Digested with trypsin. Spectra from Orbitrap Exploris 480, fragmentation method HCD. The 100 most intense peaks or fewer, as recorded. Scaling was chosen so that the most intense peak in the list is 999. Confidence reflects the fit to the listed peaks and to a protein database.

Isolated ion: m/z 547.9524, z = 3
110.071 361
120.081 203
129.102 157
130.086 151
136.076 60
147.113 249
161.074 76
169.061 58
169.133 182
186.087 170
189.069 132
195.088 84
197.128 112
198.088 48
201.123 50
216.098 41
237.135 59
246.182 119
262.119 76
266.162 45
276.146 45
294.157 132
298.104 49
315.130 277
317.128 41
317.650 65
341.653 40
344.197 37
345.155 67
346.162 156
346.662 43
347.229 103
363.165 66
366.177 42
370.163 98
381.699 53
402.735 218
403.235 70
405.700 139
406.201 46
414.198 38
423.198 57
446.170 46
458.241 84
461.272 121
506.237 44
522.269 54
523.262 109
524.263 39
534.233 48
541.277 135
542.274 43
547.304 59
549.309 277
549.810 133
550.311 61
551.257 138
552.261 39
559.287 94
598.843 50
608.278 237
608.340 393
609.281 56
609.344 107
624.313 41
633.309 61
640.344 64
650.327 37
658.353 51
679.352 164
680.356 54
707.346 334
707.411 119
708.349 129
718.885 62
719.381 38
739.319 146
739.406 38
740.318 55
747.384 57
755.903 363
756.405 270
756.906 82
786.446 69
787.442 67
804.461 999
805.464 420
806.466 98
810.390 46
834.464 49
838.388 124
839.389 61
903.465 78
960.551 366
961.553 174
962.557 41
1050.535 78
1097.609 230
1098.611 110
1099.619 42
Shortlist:
1. MGQEVHGVPVFNTVK (confident, 99%)
PTMs: none; Elemental formula: C73H116N20O21S; Monoisotopic mass: 1640.8345 Da; Mass error: +0.6 ppm; Explained intensity: 71%; Bonds covered: 14 of 14; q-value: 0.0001; Order taken from the database: none
Interpreted peaks: y1+ +K at 147.113; y2+ +V at 246.182; y3+ +T at 347.229; y4+ +N at 461.272; y5+ +F at 608.340; y6+ +V at 707.411; y7+ +P at 804.461; y7++ at 402.735; y9+ +GV at 960.551; y10+ +H at 1097.609; y11++ +V at 598.843; y14++ +GQE at 755.903; b2+ +MG at 189.069; b3+ +Q at 317.128; b4+ +E at 446.170; b6++ +VH at 341.653; b7+ +G at 739.319; b7++ at 370.163; b8+ +V at 838.388; y1-H2O+ at 129.102; y1-NH3+ at 130.086; y7-H2O+ at 786.446; y13-NH3++ at 718.885; y14-NH3++ at 747.384; a2+ at 161.074; a8+ at 810.390; VP-CO internal at 169.133; GQ internal at 186.087; HG internal at 195.088; VP internal at 197.128; NT-H2O internal at 198.088; TV internal at 201.123; NT internal at 216.098; VH internal at 237.135; FN internal at 262.119; VHG internal at 294.157; GQE internal at 315.130; PVF internal at 344.197; FNT-H2O internal at 345.155; FNT internal at 363.165; EVH internal at 366.177; GQEV internal at 414.198; EVHG internal at 423.198; PVFN internal at 458.241; PVFNT internal at 559.287; PVFNTV internal at 658.353; Imm-H at 110.071; Imm-F at 120.081; y7++ M+1 at 403.235; y5+ M+1 at 609.344; y13-NH3++ M+1 at 719.381; b7+ M+1 at 740.318; y14++ M+1 at 756.405; y14++ M+2 at 756.906; y7+ M+1 at 805.464; y7+ M+2 at 806.466; b8+ M+1 at 839.389; y9+ M+1 at 961.553; y9+ M+2 at 962.557; y10+ M+1 at 1098.611; y10+ M+2 at 1099.619